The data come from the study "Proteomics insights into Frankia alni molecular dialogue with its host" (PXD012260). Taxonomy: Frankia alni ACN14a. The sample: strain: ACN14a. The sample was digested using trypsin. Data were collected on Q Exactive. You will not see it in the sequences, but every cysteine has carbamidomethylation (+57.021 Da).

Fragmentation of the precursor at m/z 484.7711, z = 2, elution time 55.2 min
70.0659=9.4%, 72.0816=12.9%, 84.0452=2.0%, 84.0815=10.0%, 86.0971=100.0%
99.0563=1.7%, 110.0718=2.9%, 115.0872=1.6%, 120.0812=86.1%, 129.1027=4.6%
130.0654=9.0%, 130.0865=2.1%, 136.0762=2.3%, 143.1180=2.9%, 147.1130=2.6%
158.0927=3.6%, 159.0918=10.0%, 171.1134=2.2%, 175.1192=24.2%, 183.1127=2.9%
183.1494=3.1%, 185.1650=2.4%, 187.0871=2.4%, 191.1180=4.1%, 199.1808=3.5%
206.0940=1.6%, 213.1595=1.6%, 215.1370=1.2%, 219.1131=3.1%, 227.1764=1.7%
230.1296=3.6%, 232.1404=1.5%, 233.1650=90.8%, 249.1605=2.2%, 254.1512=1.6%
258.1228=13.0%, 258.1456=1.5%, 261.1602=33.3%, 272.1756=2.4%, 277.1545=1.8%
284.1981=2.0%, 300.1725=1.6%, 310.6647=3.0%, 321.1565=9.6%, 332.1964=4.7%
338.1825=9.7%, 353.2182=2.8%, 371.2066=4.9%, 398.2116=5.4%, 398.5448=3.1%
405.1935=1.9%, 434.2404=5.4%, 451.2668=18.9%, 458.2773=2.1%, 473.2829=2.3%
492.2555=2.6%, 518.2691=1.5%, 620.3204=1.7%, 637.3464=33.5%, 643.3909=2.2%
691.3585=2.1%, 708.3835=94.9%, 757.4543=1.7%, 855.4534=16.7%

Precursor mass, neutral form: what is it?
967.528 Da, calculated as (m/z − 1.00728) × 2.

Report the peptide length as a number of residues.
7 residues.

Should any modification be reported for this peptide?
No.

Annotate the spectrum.
immonium L/I	86.0971
immonium F	120.0812
immonium Y	136.0762
y1-NH3	158.0927
immonium W	159.0918
y1	175.1192
FA-CO internal	191.1180
FA internal	219.1131
AW-CO internal	230.1296
a2	233.1650
LY-CO internal	249.1605
AW internal	258.1228
b2	261.1602
WL-CO internal	272.1756
LY internal	277.1545
WL internal	300.1725
y4-NH3(2+)	310.6647
y2-NH3	321.1565
b3	332.1964
y2	338.1825
AWL internal	371.2066
FAW internal	405.1935
y3-NH3	434.2404
y3	451.2668
y4-NH3	620.3204
y4	637.3464
y5-NH3	691.3585
y5	708.3835
y6	855.4534

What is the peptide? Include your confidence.
LFAWLYR
Posterior probability: 99%